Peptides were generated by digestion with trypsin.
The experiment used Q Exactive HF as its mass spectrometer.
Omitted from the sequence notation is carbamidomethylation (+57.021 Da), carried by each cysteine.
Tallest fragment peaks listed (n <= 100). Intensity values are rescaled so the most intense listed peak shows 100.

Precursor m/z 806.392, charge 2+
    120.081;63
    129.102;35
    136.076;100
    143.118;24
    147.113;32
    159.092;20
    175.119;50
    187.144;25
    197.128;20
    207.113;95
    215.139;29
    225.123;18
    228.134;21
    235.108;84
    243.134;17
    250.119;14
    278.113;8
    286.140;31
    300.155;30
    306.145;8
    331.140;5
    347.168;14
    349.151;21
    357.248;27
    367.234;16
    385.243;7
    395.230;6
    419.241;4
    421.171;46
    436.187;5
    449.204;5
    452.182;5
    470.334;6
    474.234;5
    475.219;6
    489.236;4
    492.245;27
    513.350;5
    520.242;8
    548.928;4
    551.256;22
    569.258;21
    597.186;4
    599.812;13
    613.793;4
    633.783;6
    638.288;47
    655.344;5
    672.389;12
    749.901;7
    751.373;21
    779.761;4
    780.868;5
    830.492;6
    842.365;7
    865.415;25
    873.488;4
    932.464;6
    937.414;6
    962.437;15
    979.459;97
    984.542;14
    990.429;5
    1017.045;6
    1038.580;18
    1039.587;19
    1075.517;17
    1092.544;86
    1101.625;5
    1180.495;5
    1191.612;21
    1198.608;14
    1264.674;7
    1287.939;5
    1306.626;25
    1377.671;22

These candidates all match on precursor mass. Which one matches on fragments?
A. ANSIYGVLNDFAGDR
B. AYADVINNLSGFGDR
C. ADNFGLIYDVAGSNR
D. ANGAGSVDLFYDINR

Final answer: B, AYADVINNLSGFGDR.

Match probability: 0.99
Annotated peaks: {"175.119": "y1", "347.168": "y3", "551.256": "y5", "638.288": "y6", "751.373": "y7", "865.415": "y8", "979.459": "y9", "1092.544": "y10", "1191.612": "y11", "1306.626": "y12", "1377.671": "y13", "235.108": "b2", "306.145": "b3", "421.171": "b4", "520.242": "b5", "962.437": "y9-NH3", "1075.517": "y10-NH3", "207.113": "a2", "492.245": "a5", "228.134": "int IN", "286.140": "int ADV", "349.151": "int SGFG", "449.204": "int YADV", "120.081": "imm F", "136.076": "imm Y"}